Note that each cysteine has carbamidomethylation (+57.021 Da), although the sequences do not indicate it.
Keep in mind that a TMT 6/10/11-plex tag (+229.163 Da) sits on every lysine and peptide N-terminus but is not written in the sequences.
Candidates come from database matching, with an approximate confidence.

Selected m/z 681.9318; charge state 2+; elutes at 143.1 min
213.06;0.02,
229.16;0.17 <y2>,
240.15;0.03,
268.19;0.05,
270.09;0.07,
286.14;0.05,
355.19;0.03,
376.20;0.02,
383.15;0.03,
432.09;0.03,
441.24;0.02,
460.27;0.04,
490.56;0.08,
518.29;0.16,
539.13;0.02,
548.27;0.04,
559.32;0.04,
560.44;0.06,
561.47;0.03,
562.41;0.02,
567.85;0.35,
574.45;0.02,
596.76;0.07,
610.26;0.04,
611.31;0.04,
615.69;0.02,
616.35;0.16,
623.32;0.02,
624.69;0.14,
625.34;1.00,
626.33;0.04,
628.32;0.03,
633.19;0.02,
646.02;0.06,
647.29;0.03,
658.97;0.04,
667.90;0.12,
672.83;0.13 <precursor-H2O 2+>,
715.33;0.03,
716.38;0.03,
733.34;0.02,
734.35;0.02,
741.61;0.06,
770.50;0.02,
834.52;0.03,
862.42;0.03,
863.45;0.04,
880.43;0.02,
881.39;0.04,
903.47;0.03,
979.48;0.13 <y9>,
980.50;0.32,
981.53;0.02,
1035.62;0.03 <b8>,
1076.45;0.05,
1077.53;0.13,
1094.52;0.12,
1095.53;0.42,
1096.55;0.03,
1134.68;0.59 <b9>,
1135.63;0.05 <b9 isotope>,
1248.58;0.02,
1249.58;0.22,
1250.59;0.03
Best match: GPLPTLQVVPL - 90%
Monoisotopic mass: 1361.8485 Da
Share of listed intensity explained: 19%
Measured neutral mass: 1361.849 Da
Order not fixed by the main ion series: G1-P2, L3-V8, P10-L11

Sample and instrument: This sample is of Homo sapiens origin. The sample: fraction: 18. Digestion enzyme: trypsin. Fragmentation: CID; instrument: Orbitrap Fusion Lumos. Fragment masses are of low resolution, good to about 0.5 m/z.